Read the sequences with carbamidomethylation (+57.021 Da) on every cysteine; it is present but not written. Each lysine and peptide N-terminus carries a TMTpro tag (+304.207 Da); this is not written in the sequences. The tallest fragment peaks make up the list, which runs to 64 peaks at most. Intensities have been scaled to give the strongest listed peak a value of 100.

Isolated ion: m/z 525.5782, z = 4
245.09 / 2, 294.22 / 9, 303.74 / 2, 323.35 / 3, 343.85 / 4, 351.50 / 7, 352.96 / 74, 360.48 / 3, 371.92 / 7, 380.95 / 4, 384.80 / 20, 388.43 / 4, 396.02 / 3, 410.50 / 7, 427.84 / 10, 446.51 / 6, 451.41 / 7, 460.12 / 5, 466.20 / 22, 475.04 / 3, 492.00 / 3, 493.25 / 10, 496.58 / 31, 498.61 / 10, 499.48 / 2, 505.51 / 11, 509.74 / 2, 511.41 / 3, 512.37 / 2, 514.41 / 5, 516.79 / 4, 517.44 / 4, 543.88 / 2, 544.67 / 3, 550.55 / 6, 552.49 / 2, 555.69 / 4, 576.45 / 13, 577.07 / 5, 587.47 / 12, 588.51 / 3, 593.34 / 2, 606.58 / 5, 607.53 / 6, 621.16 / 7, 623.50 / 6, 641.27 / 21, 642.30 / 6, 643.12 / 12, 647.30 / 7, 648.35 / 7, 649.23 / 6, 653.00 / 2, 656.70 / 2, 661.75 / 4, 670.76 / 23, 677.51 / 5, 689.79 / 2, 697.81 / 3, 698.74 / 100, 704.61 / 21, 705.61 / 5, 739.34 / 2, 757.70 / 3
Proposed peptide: TVTLKEDPGKV
Est. probability: 99%
Other possibilities: nothing close
Theoretical neutral mass: 2098.2819 Da
Mass error: +0.8 ppm
Bonds covered: 5 of 10
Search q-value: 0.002
Taxon: Homo sapiens
Annotated peaks:
- 352.96: y4^2
- 505.51: b2
- 576.45: b5^2
- 607.53: y3
- 641.27: b6^2
- 698.74: b7^2
- 704.61: y4
- 705.61: y4 iso1

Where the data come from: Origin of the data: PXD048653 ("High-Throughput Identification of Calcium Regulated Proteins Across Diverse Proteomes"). The analysed material came from Homo sapiens. The sample: strain: HEK293T; material: cell lysate, soluble fraction after heating; treatment: thermal gradient 42-62 °C (PISA). For digestion, trypsin was used. MS2 spectra: CID, acquired on Orbitrap Eclipse. Fragment masses are of low resolution, good to about 0.5 m/z.